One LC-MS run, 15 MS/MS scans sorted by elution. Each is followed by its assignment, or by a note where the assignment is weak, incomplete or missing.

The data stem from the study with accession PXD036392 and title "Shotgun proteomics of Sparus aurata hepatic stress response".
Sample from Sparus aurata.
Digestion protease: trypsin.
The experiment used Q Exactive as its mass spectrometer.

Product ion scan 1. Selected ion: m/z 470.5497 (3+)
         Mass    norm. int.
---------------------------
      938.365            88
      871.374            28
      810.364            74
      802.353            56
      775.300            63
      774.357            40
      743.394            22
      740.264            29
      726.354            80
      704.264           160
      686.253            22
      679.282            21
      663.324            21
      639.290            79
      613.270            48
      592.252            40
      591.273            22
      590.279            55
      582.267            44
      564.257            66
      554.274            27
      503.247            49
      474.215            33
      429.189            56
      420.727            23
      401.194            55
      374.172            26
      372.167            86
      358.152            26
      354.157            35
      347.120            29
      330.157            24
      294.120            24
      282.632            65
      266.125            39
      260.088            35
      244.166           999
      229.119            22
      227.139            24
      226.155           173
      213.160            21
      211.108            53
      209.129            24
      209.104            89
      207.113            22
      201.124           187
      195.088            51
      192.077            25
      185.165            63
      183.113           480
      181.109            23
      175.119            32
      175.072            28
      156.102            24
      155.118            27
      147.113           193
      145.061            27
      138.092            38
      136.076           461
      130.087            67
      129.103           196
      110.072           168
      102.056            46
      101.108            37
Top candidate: EVYAHGYSSGDPK
Estimated confidence: 99%
Competing matches: none
Organism: Sparus aurata
Observed mass: 1408.627 Da
Identified fragments:
imm K 101.108
a1 102.056
imm H 110.072
y1-H2O 129.103
y1-NH3 130.087
imm Y 136.076
internal SG 145.061
y1 147.113
internal SS 175.072
internal AH-CO 181.109
internal HG 195.088
a2 201.124
internal AH 209.104
b2-H2O 211.108
y2-H2O 226.155
y2-NH3 227.139
b2 229.119
y2 244.166
internal SGD 260.088
internal AHG 266.125
internal SSGD 347.120
internal HGY 358.152
internal YAH 372.167
b3-H2O 374.172
internal YAHG 429.189
y9^2 474.215
y5 503.247
b5-H2O 582.267
y6 590.279
b6-H2O 639.290
b7-H2O 802.353
y8 810.364

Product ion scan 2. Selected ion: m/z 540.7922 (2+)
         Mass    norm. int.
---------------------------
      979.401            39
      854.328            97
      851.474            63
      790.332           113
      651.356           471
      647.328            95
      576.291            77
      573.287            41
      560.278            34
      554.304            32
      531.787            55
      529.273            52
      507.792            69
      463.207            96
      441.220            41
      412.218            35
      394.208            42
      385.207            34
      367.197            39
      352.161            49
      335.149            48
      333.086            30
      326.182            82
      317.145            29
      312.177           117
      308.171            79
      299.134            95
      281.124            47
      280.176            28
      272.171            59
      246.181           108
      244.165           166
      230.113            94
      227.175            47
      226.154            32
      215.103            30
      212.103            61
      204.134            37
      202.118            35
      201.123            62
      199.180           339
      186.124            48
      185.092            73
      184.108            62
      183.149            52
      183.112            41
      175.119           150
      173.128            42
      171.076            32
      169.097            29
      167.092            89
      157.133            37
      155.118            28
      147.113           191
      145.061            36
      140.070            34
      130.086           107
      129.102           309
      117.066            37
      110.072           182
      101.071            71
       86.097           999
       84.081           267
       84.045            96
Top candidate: QTSIPIEHR
Estimated confidence: 99%
Competing matches: none
Organism: Sparus aurata
Observed mass: 1079.570 Da
Identified fragments:
imm E-H2O 84.045
imm L/I 86.097
a1 101.071
imm H 110.072
internal SI-CO 173.128
y1 175.119
internal SI-H2O 183.112
internal SI 201.123
a2 202.118
b2-H2O 212.103
b2 230.113
b3-H2O 299.134
y2 312.177
b3 317.145
y5^2 326.182
b4-H2O 412.218
y3 441.220
precursor-H2O^2 531.787
y4 554.304
y5 651.356
y7 851.474

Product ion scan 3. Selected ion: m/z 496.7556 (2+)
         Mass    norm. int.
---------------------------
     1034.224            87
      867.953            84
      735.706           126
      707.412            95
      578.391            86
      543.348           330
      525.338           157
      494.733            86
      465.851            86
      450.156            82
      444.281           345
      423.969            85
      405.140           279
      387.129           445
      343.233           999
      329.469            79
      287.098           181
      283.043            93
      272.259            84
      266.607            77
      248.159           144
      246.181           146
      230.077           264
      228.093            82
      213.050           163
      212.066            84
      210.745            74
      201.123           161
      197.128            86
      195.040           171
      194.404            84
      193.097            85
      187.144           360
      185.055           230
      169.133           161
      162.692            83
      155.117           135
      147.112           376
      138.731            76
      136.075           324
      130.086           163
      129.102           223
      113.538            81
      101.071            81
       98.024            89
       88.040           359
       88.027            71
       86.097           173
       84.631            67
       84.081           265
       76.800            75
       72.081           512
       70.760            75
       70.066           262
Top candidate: DNGYVTPVK
Estimated confidence: 99%
Competing matches: none
Observed mass: 991.497 Da
Identified fragments:
imm P 70.066
imm V 72.081
imm K-NH3 84.081
a1 88.040
y1-H2O 129.102
y1-NH3 130.086
imm Y 136.075
y1 147.112
internal PV-CO 169.133
internal PV 197.128
internal VT 201.123
b2-H2O 212.066
b2-NH3 213.050
b2 230.077
y2 246.181
b3 287.098
y3 343.233
y4 444.281
b4 450.156
y5-H2O 525.338
y5 543.348

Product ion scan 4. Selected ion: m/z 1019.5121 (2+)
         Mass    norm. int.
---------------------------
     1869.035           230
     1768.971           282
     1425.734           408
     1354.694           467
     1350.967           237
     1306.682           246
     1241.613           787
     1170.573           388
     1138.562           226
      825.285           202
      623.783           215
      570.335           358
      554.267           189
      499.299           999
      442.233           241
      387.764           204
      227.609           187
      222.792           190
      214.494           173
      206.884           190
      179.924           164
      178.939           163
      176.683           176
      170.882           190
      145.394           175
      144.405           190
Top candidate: VQEANAALAEQEDVAPVQR
Estimated confidence: 90%
Competing matches: none
Organism: Sparus aurata
Observed mass: 2037.010 Da
Identified fragments:
y4 499.299
y5 570.335
y10 1170.573
y11 1241.613
y12 1354.694
y13 1425.734

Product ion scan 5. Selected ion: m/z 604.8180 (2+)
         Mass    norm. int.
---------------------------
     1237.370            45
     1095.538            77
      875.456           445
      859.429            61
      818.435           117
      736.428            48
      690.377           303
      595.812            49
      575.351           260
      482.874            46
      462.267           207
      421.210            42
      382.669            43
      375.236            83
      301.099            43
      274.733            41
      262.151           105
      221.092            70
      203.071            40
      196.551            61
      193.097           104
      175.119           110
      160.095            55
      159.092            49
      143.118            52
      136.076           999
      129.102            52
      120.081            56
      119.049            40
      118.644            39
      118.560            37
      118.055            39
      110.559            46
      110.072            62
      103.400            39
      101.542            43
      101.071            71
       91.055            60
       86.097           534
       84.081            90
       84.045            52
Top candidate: LGYGQDLSLSR
Estimated confidence: 99%
Competing matches: none
Organism: Sparus aurata
Observed mass: 1207.621 Da
Identified fragments:
imm Q-NH3 84.045
imm L/I 86.097
imm Q 101.071
imm Y 136.076
a2 143.118
y1 175.119
internal GY-CO 193.097
internal GY 221.092
y2 262.151
y3 375.236
y4 462.267
y5 575.351
precursor-H2O^2 595.812
y6 690.377
y7 818.435
y8 875.456
y10 1095.538

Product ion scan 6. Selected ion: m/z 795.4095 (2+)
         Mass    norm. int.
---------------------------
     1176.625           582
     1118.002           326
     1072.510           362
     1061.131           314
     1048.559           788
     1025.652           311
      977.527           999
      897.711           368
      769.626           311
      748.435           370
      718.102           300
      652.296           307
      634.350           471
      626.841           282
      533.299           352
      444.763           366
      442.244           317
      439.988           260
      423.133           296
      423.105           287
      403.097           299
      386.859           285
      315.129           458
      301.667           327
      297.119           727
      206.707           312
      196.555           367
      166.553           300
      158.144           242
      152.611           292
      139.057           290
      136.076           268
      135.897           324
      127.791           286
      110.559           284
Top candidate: ENAVQATELTSLGTR
Estimated confidence: 90%
Competing matches: none
Observed mass: 1588.804 Da
Identified fragments:
b3-H2O 297.119
b3 315.129
y5 533.299
y6 634.350
y9 977.527
y10 1048.559
y11 1176.625

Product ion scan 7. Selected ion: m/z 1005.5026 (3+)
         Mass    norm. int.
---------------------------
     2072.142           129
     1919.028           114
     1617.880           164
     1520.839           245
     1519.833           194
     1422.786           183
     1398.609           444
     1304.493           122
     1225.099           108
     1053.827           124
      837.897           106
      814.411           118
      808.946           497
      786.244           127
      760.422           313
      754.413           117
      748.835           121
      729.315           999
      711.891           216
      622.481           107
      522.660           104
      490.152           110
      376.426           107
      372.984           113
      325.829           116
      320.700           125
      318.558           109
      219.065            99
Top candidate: RDENVDPPSSAETPPPPATAITEPVVEAK
Estimated confidence: 60%
Competing matches: none of these (confidence 40%)
Observed mass: 3013.486 Da
Identified fragments:
y14^2 711.891
b6 729.315
y15^2 760.422
y16^2 808.946
b13 1398.609
y14 1422.786
y15 1519.833
y15 isotope 1520.839

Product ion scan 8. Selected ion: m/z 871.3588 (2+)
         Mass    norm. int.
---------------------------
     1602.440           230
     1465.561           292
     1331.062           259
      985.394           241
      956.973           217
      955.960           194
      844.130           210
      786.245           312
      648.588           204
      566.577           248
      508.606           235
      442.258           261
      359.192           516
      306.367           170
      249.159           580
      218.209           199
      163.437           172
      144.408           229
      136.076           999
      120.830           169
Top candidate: IYSDMFDSC[Carbamidomethyl]TYPDK
Estimated confidence: 60%
Competing matches: none of these (confidence 40%)
Observed mass: 1740.703 Da
Identified fragments:
imm Y 136.076
a2 249.159
y3 359.192
y8 985.394
y12 1465.561

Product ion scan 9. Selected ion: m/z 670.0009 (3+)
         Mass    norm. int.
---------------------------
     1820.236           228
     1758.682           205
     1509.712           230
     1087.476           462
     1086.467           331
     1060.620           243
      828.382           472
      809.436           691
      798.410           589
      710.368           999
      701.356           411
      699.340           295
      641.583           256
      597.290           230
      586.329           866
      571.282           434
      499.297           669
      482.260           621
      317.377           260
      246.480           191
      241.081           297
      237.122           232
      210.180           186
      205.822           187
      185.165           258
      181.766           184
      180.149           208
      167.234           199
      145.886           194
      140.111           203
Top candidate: LRGEDQEEELVIDYATK
Estimated confidence: 99%
Competing matches: none
Organism: Sparus aurata
Observed mass: 2006.981 Da
Identified fragments:
y4 482.260
b5 571.282
y5 597.290
b6 699.340
y6 710.368
y7 809.436
b7 828.382
b9 1086.467
b13-NH3 1509.712

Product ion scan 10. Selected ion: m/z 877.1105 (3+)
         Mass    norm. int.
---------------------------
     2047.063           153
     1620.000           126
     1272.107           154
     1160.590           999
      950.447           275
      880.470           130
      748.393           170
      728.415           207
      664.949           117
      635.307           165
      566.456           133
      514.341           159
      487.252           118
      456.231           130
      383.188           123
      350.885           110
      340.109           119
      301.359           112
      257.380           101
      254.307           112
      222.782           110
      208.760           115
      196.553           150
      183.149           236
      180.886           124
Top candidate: AAPAHTIFASNTSSLPISDIASSTNR
Estimated confidence: 60%
Competing matches: none of these (confidence 40%)
Observed mass: 2628.310 Da
Identified fragments:
y6 635.307
y7 748.393
b9 880.470
y9 950.447
y11 1160.590

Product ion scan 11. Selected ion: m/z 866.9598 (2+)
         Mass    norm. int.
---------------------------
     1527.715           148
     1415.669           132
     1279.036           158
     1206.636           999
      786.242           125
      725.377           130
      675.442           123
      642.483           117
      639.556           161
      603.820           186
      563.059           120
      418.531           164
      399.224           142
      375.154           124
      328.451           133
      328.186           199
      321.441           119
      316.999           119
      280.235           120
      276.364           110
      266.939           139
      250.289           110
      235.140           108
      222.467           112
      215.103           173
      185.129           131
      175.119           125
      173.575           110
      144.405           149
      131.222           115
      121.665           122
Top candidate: VDLAQPAEAIHNWIR
Estimated confidence: 90%
Competing matches: none
Organism: Sparus aurata
Observed mass: 1731.905 Da
Identified fragments:
y1 175.119
b2 215.103
b3 328.186
b4 399.224
y10^2 603.820
y5 725.377
y10 1206.636

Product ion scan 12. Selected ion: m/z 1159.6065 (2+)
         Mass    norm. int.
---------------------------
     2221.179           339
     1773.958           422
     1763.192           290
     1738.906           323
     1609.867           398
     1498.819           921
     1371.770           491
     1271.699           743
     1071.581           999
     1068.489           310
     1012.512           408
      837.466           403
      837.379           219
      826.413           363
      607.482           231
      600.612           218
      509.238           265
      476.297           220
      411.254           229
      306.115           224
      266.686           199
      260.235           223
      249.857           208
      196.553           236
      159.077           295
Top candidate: LDSASAFQGAVISPHYDSLLVK
Estimated confidence: 60%
Competing matches: none of these (confidence 40%)
Observed mass: 2317.198 Da
Identified fragments:
internal SA 159.077
y7 837.466
y9 1071.581
y11 1271.699
y14 1498.819
y15-NH3 1609.867
y16 1773.958

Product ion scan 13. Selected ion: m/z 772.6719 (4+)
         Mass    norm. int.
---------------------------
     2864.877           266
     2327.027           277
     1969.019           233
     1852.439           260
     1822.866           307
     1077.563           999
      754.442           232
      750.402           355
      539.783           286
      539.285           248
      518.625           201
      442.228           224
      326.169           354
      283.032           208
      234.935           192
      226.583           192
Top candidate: KADIINVVSGPITYTPDLLPMVGPHQGVR
Estimated confidence: 60%
Competing matches: none of these (confidence 40%)
Observed mass: 3086.658 Da
Identified fragments:
internal PDL 326.169
y10^2 539.285
y10^2 isotope 539.783
y7 750.402
b7 754.442
y10 1077.563

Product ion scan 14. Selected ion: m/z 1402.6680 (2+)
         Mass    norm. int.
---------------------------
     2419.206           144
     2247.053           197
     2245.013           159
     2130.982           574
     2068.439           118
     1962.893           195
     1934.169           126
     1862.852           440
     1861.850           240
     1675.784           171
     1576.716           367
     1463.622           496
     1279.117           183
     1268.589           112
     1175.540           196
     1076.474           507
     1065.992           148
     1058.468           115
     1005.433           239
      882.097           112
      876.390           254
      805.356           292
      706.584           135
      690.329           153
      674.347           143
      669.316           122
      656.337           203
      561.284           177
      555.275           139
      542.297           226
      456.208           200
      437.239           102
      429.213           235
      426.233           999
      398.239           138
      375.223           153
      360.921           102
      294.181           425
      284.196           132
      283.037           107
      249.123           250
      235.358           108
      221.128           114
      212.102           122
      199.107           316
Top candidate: TFPTINPATGEVIC[Carbamidomethyl]QVAEADEADVEK
Estimated confidence: 99%
Competing matches: none
Observed mass: 2803.321 Da
Identified fragments:
internal PT 199.107
internal NP 212.102
a2 221.128
b2 249.123
y3 375.223
internal PTIN 426.233
b4-H2O 429.213
internal PATGE 456.208
b5-H2O 542.297
internal PATGEV 555.275
y5 561.284
b6-H2O 656.337
b6 674.347
y6 690.329
y7 805.356
y8 876.390
y9 1005.433
y10-H2O 1058.468
y20^2 1065.992
y10 1076.474
y11 1175.540
y13 1463.622
y14 1576.716
y15 1675.784
y17 1861.850
y17 isotope 1862.852
y18 1962.893
y20 2130.982
y21 2245.013

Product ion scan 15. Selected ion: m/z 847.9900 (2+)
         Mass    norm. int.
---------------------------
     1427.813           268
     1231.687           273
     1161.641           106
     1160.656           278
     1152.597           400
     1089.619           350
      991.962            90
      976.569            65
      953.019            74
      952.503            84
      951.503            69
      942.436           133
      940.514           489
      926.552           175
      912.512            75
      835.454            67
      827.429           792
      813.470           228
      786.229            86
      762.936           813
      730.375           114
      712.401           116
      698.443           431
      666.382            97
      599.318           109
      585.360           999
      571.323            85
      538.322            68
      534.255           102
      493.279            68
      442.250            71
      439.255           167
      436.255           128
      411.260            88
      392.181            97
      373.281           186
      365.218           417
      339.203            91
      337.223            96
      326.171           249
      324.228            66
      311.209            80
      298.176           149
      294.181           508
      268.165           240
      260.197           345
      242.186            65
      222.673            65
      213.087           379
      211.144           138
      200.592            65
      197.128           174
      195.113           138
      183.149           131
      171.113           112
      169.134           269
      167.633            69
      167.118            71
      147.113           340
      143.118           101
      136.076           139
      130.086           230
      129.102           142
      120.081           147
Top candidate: GLPPVAAYLDIPDIIK
Estimated confidence: 99%
Competing matches: none
Organism: Sparus aurata
Observed mass: 1693.965 Da
Identified fragments:
y1-H2O 129.102
y1-NH3 130.086
imm Y 136.076
a2 143.118
y1 147.113
internal PP-CO 167.118
internal PV-CO 169.134
b2 171.113
internal LP-CO 183.149
internal PP 195.113
internal PV 197.128
internal LP 211.144
internal PD 213.087
y2-H2O 242.186
y2 260.197
b3 268.165
internal PPV 294.181
internal DIP 326.171
a4 337.223
internal PVAA 339.203
b4 365.218
y3 373.281
internal YLD 392.181
internal PPVAA 436.255
internal LDIP 439.255
y5 585.360
internal PPVAAY 599.318
y6 698.443
y14^2 762.936
y7 813.470
y8 926.552
y9 1089.619
y10 1160.656
y11 1231.687
y13 1427.813